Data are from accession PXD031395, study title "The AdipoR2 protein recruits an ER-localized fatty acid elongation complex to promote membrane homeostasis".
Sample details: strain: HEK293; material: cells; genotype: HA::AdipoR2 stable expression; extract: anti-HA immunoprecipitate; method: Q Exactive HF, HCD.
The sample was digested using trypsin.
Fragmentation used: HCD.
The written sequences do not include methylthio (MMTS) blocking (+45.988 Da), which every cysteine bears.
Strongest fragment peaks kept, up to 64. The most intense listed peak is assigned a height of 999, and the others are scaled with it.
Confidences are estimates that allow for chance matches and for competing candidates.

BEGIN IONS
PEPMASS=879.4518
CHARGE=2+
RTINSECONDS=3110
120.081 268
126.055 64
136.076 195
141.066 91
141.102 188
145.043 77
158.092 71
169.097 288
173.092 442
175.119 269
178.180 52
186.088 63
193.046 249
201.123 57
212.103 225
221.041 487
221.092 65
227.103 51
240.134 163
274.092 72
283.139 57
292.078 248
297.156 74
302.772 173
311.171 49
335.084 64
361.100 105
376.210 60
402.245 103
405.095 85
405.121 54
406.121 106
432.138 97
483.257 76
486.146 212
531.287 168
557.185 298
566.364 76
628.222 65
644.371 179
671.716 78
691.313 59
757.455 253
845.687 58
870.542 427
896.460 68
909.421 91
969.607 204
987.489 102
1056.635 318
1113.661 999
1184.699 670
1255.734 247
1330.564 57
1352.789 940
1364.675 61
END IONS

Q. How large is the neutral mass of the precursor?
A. 1756.889 Da, calculated as (m/z − 1.00728) × 2.

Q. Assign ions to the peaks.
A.
  175.119 y1 +R
  402.245 y3 +NL
  531.287 y4 +E
  644.371 y5 +L
  757.455 y6 +L
  870.542 y7 +I
  969.607 y8 +V
  1056.635 y9 +S
  1113.661 y10 +G
  1184.699 y11 +A
  1255.734 y12 +A
  1352.789 y13 +P
  221.041 b2 +AC
  292.078 b3 +A
  406.121 b4 +N
  158.092 y1-NH3
  486.146 b5-NH3
  557.185 b6-NH3
  628.222 b7-NH3
  193.046 a2
  141.102 internal PA-CO
  169.097 internal PA
  186.088 internal AN
  212.103 internal NP
  240.134 internal PAA
  283.139 internal ANP
  297.156 internal PAAG
  335.084 internal CAN
  432.138 internal CANP
  483.257 internal PAAGSV

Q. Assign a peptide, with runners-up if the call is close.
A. ACANPAAGSVILLENLR
Certainty: 99%